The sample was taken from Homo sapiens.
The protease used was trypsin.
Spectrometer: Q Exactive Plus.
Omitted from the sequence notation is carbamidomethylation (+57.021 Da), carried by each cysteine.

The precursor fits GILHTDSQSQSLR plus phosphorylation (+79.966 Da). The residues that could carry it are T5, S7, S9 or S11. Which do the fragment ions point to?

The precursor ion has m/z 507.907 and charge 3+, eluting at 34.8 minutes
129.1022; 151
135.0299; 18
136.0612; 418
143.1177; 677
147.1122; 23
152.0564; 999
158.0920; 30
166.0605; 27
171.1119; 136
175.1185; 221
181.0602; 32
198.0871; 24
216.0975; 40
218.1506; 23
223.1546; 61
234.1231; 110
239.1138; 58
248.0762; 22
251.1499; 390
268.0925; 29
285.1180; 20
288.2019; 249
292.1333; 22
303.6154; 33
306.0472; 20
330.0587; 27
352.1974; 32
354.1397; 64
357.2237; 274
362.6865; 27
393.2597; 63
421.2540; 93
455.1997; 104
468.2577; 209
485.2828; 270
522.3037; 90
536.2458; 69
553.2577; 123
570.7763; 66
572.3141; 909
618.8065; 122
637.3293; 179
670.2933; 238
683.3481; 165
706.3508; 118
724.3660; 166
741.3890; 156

The fragment evidence, y4++ at 292.1333 and y3 at 455.1997, agrees with S11 but not with S9. The evidence from y3 at 455.1997, y5 at 670.2933 and b7 at 724.3660 fits S11 and not S7. Take b6 at 637.3293, y5 at 670.2933 and b7 at 724.3660: this evidence fits S11 and not T5. The modification is placed on S11, which gives GILHTDSQSQS[+79.9663]LR.

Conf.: near certain
Explained peaks: [(175.1185, "y1"), (288.2019, "y2"), (455.1997, "y3"), (292.1333, "y4++"), (670.2933, "y5"), (171.1119, "b2"), (421.2540, "b4"), (522.3037, "b5"), (637.3293, "b6"), (724.3660, "b7"), (362.6865, "b7++"), (158.0920, "y1-NH3"), (357.2237, "y3-H3PO4"), (485.2828, "y4-H3PO4"), (572.3141, "y5-H3PO4"), (570.7763, "y10-H3PO4++"), (706.3508, "b7-H2O"), (143.1177, "a2"), (393.2597, "a4"), (198.0871, "int(SQ-H2O)"), (216.0975, "int(SQ)"), (223.1546, "int(LH-CO)"), (239.1138, "int(HT)"), (251.1499, "int(LH)"), (352.1974, "int(LHT)"), (354.1397, "int(HTD)")]